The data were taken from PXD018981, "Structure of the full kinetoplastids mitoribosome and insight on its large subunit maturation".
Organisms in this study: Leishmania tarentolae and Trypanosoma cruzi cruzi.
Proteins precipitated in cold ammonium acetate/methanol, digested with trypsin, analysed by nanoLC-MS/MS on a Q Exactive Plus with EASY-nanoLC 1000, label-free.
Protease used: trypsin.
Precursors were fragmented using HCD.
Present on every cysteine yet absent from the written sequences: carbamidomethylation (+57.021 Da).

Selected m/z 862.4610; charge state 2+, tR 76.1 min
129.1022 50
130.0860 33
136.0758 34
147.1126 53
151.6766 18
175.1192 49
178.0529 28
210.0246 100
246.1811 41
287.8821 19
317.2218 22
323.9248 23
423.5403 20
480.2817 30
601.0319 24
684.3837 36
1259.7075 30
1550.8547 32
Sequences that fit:
1. RQAITNPQSTFYAVK [high]
Elemental formula: C77H122N22O23
Calculated monoisotopic mass: 1722.9053 Da
Explained intensity: 47%
Bond coverage: 5 of 14
Order not shown by the fragments: R1-N6, P7-F11
Interpreted peaks: 147.1126 = y(1), 129.1022 = y(1)-H2O, 246.1811 = y(2), 684.3837 = b(6), 136.0758 = immonium Y, 130.0860 = y(1)-NH3, 480.2817 = y(4), 317.2218 = y(3)